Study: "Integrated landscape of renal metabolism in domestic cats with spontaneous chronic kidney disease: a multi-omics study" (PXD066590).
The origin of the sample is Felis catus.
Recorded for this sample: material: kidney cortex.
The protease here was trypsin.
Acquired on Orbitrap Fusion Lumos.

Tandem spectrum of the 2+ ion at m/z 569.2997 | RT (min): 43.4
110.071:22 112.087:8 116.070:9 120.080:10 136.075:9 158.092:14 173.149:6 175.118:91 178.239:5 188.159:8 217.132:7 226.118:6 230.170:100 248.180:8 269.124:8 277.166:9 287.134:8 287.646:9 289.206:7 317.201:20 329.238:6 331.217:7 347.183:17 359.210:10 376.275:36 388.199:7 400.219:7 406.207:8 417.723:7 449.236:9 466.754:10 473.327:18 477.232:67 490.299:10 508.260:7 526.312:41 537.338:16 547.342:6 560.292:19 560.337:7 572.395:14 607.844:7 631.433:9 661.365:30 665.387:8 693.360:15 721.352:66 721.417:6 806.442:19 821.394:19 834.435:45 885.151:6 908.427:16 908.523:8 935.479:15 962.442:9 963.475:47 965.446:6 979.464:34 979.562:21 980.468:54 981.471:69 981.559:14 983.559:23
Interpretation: [TMT6plex]-SC[Carbamidomethyl]PFLER (prob. 0.95)
Modifications: a TMT 6/10/11-plex tag on the N-terminus and carbamidomethylation on C2; Formula: C47[13C]4H81N12[15N]O14S; Calculated monoisotopic mass: 1136.5851 Da; Mass error: -0.2 ppm; Matched intensity: 50%; Protein match: GDP/GTP exchange factor Sec2 N-terminal domain-containing protein (RAB3IL1, A0ABI7ZVQ7); Taxon: Felis catus; Residues the ladder does not order: P3-F4
Peak identities:
112.09	imm. R-NH3
120.08	imm. F
158.09	y1-NH3
175.12	y1
230.17	cleaved tag
287.13	y2-NH3
289.21	a1
317.20	b1
400.22	y3-NH3
449.24	a2
477.23	b2
560.29	precursor-H2O++
661.37	y5
693.36	a4
721.35	b4
806.44	a5
821.39	y6
834.44	b5
935.48	a6
963.48	b6